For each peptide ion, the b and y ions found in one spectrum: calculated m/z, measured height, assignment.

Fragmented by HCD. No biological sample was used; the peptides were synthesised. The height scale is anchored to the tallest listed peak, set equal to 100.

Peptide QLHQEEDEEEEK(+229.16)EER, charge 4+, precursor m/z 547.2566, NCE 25
m/z: 175.119; Int: 8 y(1)
m/z: 304.162; Int: 12 y(2)
m/z: 318.659; Int: 6 b(5) 2+
m/z: 350.187; Int: 2 y(6) 3+
m/z: 379.209; Int: 6 b(3)
m/z: 383.180; Int: 9 b(6) 2+
m/z: 393.201; Int: 3 y(7) 3+
m/z: 395.735; Int: 17 y(4) 2+
m/z: 433.204; Int: 7 y(3)
m/z: 436.216; Int: 2 y(8) 3+
m/z: 440.693; Int: 10 b(7) 2+
m/z: 460.256; Int: 33 y(5) 2+
m/z: 474.558; Int: 12 y(9) 3+
m/z: 505.215; Int: 8 b(8) 2+
m/z: 507.267; Int: 3 b(4)
m/z: 524.777; Int: 100 y(6) 2+
m/z: 569.736; Int: 3 b(9) 2+
m/z: 589.299; Int: 99 y(7) 2+
m/z: 603.273; Int: 6 y(12) 3+
m/z: 636.310; Int: 9 b(5)
m/z: 648.959; Int: 8 y(13) 3+
m/z: 653.820; Int: 51 y(8) 2+
m/z: 686.654; Int: 6 y(14) 3+
m/z: 711.333; Int: 70 y(9) 2+
m/z: 765.353; Int: 5 b(6)
m/z: 775.855; Int: 22 y(10) 2+
m/z: 840.376; Int: 6 y(11) 2+
m/z: 880.380; Int: 8 b(7)
m/z: 904.405; Int: 5 y(12) 2+
m/z: 1009.422; Int: 6 b(8)

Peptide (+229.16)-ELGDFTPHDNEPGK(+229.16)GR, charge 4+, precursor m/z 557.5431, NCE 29
m/z: 359.213; Int: 2 b(1)
m/z: 372.240; Int: 37 y(5) 2+
m/z: 413.553; Int: 13 y(9) 3+
m/z: 445.904; Int: 89 y(10) 3+
m/z: 479.586; Int: 5 y(11) 3+
m/z: 493.783; Int: 11 y(7) 2+
m/z: 528.609; Int: 20 y(12) 3+
m/z: 551.296; Int: 26 y(8) 2+
m/z: 563.790; Int: 3 b(8) 2+
m/z: 619.826; Int: 25 y(9) 2+
m/z: 621.304; Int: 3 b(9) 2+
m/z: 644.345; Int: 50 b(4)
m/z: 668.352; Int: 100 y(10) 2+
m/z: 678.325; Int: 2 b(10) 2+
m/z: 685.018; Int: 1 b(15) 3+
m/z: 718.876; Int: 4 y(11) 2+
m/z: 742.846; Int: 17 b(11) 2+
m/z: 743.473; Int: 1 y(5)
m/z: 791.414; Int: 23 b(5)
m/z: 792.410; Int: 8 y(12) 2+
m/z: 892.461; Int: 21 b(6)

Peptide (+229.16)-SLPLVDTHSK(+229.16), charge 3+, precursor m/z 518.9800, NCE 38
m/z: 300.687; Int: 30 y(3) 2+
m/z: 317.202; Int: 13 b(1)
m/z: 351.211; Int: 17 y(4) 2+
m/z: 376.276; Int: 24 y(1)
m/z: 408.724; Int: 6 y(5) 2+
m/z: 430.286; Int: 63 b(2)
m/z: 458.258; Int: 2 y(6) 2+
m/z: 463.308; Int: 100 y(2)
m/z: 514.801; Int: 1 y(7) 2+
m/z: 527.339; Int: 4 b(3)
m/z: 546.816; Int: 1 b(8) 2+
m/z: 563.327; Int: 5 y(8) 2+
m/z: 590.332; Int: 1 b(9) 2+
m/z: 600.367; Int: 20 y(3)
m/z: 640.423; Int: 49 b(4)
m/z: 701.414; Int: 10 y(4)
m/z: 739.492; Int: 10 b(5)
m/z: 816.441; Int: 11 y(5)
m/z: 854.518; Int: 30 b(6)
m/z: 915.510; Int: 3 y(6)
m/z: 955.566; Int: 9 b(7)

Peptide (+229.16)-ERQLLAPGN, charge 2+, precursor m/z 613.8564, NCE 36
m/z: 133.061; Int: 16 y(1)
m/z: 190.082; Int: 14 y(2)
m/z: 287.135; Int: 100 y(3)
m/z: 358.172; Int: 12 y(4)
m/z: 359.213; Int: 7 b(1)
m/z: 378.732; Int: 22 b(4) 2+
m/z: 435.274; Int: 66 b(5) 2+
m/z: 470.793; Int: 73 b(6) 2+
m/z: 515.314; Int: 10 b(2)
m/z: 519.319; Int: 13 b(7) 2+
m/z: 547.830; Int: 17 b(8) 2+
m/z: 643.372; Int: 5 b(3)
m/z: 756.457; Int: 18 b(4)
m/z: 869.541; Int: 52 b(5)
m/z: 940.578; Int: 97 b(6)
m/z: 1094.652; Int: 7 b(8)

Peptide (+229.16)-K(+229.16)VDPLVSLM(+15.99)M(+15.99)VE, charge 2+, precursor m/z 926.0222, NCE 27
m/z: 394.164; Int: 28 y(3)
m/z: 541.200; Int: 27 y(4)
m/z: 555.868; Int: 29 b(6) 2+
m/z: 587.428; Int: 7 b(1)
m/z: 599.384; Int: 19 b(7) 2+
m/z: 654.284; Int: 6 y(5)
m/z: 655.926; Int: 30 b(8) 2+
m/z: 686.497; Int: 9 b(2)
m/z: 729.444; Int: 89 b(9) 2+
m/z: 741.316; Int: 12 y(6)
m/z: 801.523; Int: 89 b(3)
m/z: 802.961; Int: 100 b(10) 2+
m/z: 840.384; Int: 4 y(7)
m/z: 852.496; Int: 81 b(11) 2+
m/z: 1011.660; Int: 10 b(5)
m/z: 1050.521; Int: 18 y(9)
m/z: 1110.729; Int: 38 b(6)
m/z: 1197.761; Int: 11 b(7)
m/z: 1310.845; Int: 15 b(8)
m/z: 1457.880; Int: 7 b(9)

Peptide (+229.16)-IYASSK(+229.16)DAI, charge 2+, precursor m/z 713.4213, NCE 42
m/z: 343.254; Int: 100 b(1)
m/z: 506.318; Int: 54 b(2)
m/z: 554.842; Int: 4 b(6) 2+
m/z: 577.355; Int: 35 b(3)
m/z: 612.355; Int: 47 b(7) 2+
m/z: 647.874; Int: 7 b(8) 2+
m/z: 664.387; Int: 23 b(4)
m/z: 675.424; Int: 13 y(4)
m/z: 751.419; Int: 12 b(5)
m/z: 762.456; Int: 17 y(5)
m/z: 849.488; Int: 24 y(6)
m/z: 920.525; Int: 23 y(7)
m/z: 1083.588; Int: 33 y(8)

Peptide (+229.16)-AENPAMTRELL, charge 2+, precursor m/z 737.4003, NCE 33
m/z: 245.186; Int: 12 y(2)
m/z: 301.207; Int: 50 b(1)
m/z: 430.250; Int: 88 b(2)
m/z: 544.293; Int: 100 b(3)
m/z: 550.790; Int: 50 b(8) 2+
m/z: 615.311; Int: 62 b(9) 2+
m/z: 631.377; Int: 12 y(5)
m/z: 671.853; Int: 50 b(10) 2+
m/z: 712.383; Int: 62 b(5)
m/z: 843.423; Int: 38 b(6)
m/z: 930.508; Int: 50 y(8)
m/z: 1044.551; Int: 38 y(9)
m/z: 1173.593; Int: 25 y(10)

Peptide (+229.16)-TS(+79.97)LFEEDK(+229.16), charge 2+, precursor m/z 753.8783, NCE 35
m/z: 331.218; Int: 31 b(1)
m/z: 376.276; Int: 100 y(1)
m/z: 491.303; Int: 20 y(2)
m/z: 498.216; Int: 8 b(2)
m/z: 611.300; Int: 3 b(3)
m/z: 620.345; Int: 24 y(3)
m/z: 749.388; Int: 20 y(4)
m/z: 758.369; Int: 5 b(4)
m/z: 887.411; Int: 3 b(5)
m/z: 896.456; Int: 27 y(5)
m/z: 1009.540; Int: 20 y(6)
m/z: 1131.481; Int: 6 b(7)

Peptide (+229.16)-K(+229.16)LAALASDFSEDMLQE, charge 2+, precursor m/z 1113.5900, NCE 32
m/z: 276.119; Int: 4 y(2)
m/z: 389.203; Int: 2 y(3)
m/z: 587.428; Int: 4 b(1)
m/z: 614.887; Int: 21 b(8) 2+
m/z: 688.421; Int: 8 b(9) 2+
m/z: 700.512; Int: 3 b(2)
m/z: 731.937; Int: 7 b(10) 2+
m/z: 771.549; Int: 4 b(3)
m/z: 796.458; Int: 7 b(11) 2+
m/z: 842.586; Int: 5 b(4)
m/z: 853.972; Int: 100 b(12) 2+
m/z: 919.492; Int: 24 b(13) 2+
m/z: 955.670; Int: 6 b(5)
m/z: 976.034; Int: 9 b(14) 2+
m/z: 1026.708; Int: 4 b(6)
m/z: 1040.063; Int: 4 b(15) 2+
m/z: 1228.767; Int: 6 b(8)
m/z: 1375.835; Int: 2 b(9)
m/z: 1462.867; Int: 1 b(10)
m/z: 1706.937; Int: 2 b(12)